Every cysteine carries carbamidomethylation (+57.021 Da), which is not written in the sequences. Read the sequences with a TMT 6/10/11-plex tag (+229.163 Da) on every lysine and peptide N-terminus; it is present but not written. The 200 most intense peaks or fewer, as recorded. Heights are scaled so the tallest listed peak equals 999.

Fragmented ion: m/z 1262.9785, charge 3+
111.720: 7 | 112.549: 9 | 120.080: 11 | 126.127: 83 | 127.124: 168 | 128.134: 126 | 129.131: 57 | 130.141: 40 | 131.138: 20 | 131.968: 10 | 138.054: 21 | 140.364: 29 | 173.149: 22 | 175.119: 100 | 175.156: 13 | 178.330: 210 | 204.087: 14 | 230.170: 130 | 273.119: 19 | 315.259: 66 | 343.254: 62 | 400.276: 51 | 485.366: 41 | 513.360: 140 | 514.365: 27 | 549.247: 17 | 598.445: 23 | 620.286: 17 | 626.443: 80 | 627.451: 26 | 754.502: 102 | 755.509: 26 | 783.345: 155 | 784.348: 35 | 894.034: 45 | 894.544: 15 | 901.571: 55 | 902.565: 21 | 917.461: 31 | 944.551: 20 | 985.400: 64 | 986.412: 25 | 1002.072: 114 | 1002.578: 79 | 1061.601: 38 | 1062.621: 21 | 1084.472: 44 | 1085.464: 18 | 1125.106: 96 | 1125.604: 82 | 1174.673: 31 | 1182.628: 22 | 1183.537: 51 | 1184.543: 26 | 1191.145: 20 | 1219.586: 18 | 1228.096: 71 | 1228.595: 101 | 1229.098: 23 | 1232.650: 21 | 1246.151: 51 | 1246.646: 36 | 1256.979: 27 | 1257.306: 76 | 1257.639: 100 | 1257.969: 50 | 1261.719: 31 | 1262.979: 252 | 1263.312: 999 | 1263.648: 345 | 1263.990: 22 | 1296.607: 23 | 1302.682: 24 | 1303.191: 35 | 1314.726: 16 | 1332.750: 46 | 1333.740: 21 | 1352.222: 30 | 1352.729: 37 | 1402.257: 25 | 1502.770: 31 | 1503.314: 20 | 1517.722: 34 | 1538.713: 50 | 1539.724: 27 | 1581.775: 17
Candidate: IGLIQFCLSAPKTDMDNQIVVSDYAQMDR
Probability correct: 0.99
Also possible: n/a
Calculated monoisotopic mass: 3785.9196 Da | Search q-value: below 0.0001 | From protein: T-complex protein 1 subunit delta (CCT4, P50991) | Location: 246-274 | Taxon: Homo sapiens | Neutral mass: 3785.914 Da
Labelled peaks: 1263.312 = prec 3+ isotope, 1263.648 = prec 3+ 2nd isotope, 1262.979 = prec 3+, 127.124 = reporter, 783.345 = y6, 513.360 = b3, 230.170 = whole tag, 128.134 = reporter, 1002.072 = b14 2+, 754.502 = b5, 1228.595 = y19 2+ isotope, 175.119 = y1, 1257.639 = prec-NH3 3+ isotope, 1125.106 = b16 2+, 126.127 = reporter, 1125.604 = b16 2+ isotope, 626.443 = b4, 1002.578 = b14 2+ isotope, 1257.306 = prec-NH3 3+, 1228.096 = y19 2+, 315.259 = a1, 985.400 = y8, 343.254 = b1, 129.131 = reporter, 901.571 = b6, 1183.537 = y10, 400.276 = b2, 1246.151 = b18 2+, 1538.713 = y13, 1257.969 = prec-NH3 3+ 2nd isotope, 1332.750 = b10, 894.034 = b12 2+, 1084.472 = y9, 485.366 = a3, 130.141 = reporter, 1061.601 = b7, 1352.729 = b20 2+ isotope, 1246.646 = b18 2+ isotope, 1303.191 = b19 2+ isotope, 784.348 = y6 isotope, 917.461 = internal PKTDMD, 1174.673 = b8, 1352.222 = b20 2+, 1256.979 = prec-H2O 3+, 514.365 = b3 isotope, 1539.724 = y13 isotope, 1184.543 = y10 isotope, 627.451 = b4 isotope, 755.509 = b5 isotope, 986.412 = y8 isotope, 1302.682 = b19 2+, 1296.607 = y11, 598.445 = a4, 1229.098 = y19 2+ 2nd isotope, 1263.990 = prec 3+ 3rd isotope, 944.551 = b13 2+, 131.138 = reporter, 273.119 = y2-NH3, 1219.586 = y19-NH3 2+, 549.247 = y4, 620.286 = y5, 1314.726 = b10-H2O, 894.544 = b12 2+ isotope, 120.080 = imm. F

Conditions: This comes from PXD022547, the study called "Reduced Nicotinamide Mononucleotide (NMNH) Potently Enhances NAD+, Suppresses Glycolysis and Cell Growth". Sample organism: Homo sapiens. Conditions of this sample: material: cultured cells. Cleavage enzyme: trypsin. Fragment spectra were generated by HCD and measured on Orbitrap Fusion Lumos.